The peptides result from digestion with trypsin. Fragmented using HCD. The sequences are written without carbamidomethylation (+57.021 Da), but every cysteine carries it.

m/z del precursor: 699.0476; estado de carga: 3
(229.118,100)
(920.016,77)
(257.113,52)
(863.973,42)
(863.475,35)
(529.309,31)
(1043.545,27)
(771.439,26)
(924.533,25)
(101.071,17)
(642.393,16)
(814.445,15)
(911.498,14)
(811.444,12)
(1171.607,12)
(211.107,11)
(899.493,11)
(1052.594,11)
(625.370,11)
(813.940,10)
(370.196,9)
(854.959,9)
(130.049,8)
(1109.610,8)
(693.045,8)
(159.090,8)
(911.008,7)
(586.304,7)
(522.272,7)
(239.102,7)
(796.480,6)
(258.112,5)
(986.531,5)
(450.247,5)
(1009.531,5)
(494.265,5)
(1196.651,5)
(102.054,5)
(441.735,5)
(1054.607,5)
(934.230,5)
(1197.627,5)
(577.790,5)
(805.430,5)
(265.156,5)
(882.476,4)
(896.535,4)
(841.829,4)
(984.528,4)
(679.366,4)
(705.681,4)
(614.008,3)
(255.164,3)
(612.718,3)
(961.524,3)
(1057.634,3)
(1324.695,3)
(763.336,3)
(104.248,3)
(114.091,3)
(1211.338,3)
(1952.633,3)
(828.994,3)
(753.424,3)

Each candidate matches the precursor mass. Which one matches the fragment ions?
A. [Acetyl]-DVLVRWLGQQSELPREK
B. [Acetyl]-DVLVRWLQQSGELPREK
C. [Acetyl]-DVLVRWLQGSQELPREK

C; [Acetyl]-DVLVRWLQGSQELPREK. Match counts for b and y ions: 17 for A, 18 for B and 23 for C.

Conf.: 99%
Marked peaks: 101.071: imm Q, 102.054: imm E, 130.049: a1, 159.090: imm W, 229.118: a2, 239.102: b2-H2O, 257.113: b2, 265.156: y4++, 370.196: b3, 441.735: y7-NH3++, 450.247: y7++, 522.272: y9++, 529.309: y4, 577.790: y10-NH3++, 586.304: y10++, 625.370: b5, 642.393: y5, 693.045: p-H2O+++, 753.424: y6-H2O, 771.439: y6, 805.430: y13-NH3++, 811.444: b6, 813.940: y13++, 814.445: y13++ isotope, 854.959: y14-NH3++, 863.475: y14++, 863.973: y14++ isotope, 882.476: y7-NH3, 896.535: a7, 899.493: y7, 911.008: y15-H2O++, 911.498: y15-NH3++, 920.016: y15++, 924.533: b7, 986.531: y8, 1043.545: y9, 1052.594: b8, 1109.610: b9, 1171.607: y10, 1196.651: b10, 1324.695: b11